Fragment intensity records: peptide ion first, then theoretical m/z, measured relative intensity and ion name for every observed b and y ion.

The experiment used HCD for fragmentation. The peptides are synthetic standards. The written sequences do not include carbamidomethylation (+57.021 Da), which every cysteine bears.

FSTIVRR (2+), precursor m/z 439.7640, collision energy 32
175.119 / 100 y1, 235.108 / 20 b2, 272.190 / 7 y4(2+),
322.714 / 19 y5(2+), 331.220 / 4 y2, 366.230 / 41 y6(2+),
430.288 / 16 y3, 644.420 / 21 y5, 704.409 / 18 b6,
731.452 / 18 y6

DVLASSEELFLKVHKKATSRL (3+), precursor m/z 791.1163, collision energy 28
215.103 / 59 b2, 328.187 / 49 b3, 399.224 / 16 b4,
470.788 / 4 y8(2+), 547.320 / 6 y5, 584.370 / 4 y10(2+),
640.912 / 6 y11(2+), 675.415 / 8 y6, 714.446 / 14 y12(2+),
770.988 / 10 y13(2+), 803.510 / 6 y7, 835.509 / 18 y14(2+),
900.031 / 16 y15(2+), 940.569 / 8 y8, 943.547 / 41 y16(2+),
987.063 / 100 y17(2+), 1022.581 / 92 y18(2+), 1039.637 / 6 y9,
1079.123 / 41 y19(2+)

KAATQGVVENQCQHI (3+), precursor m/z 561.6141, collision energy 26
132.102 / 1 y1, 250.645 / 2 b5(2+), 269.161 / 13 y2,
271.176 / 4 b3, 279.129 / 1 y4(2+), 279.156 / 11 b6(2+),
328.690 / 21 b7(2+), 343.158 / 8 y5(2+), 372.224 / 2 b4,
378.224 / 9 b8(2+), 397.219 / 7 y3, 400.179 / 14 y6(2+),
442.745 / 4 b9(2+), 464.701 / 8 y7(2+), 499.767 / 3 b10(2+),
500.283 / 8 b5, 514.235 / 13 y8(2+), 563.796 / 10 b11(2+),
643.812 / 1 b12(2+), 656.373 / 100 b7, 685.309 / 14 y5,
755.441 / 43 b8, 776.370 / 1 b14(2+), 799.352 / 43 y6,
884.484 / 15 b9, 928.394 / 35 y7, 998.527 / 4 b10,
1027.463 / 20 y8, 1126.585 / 2 b11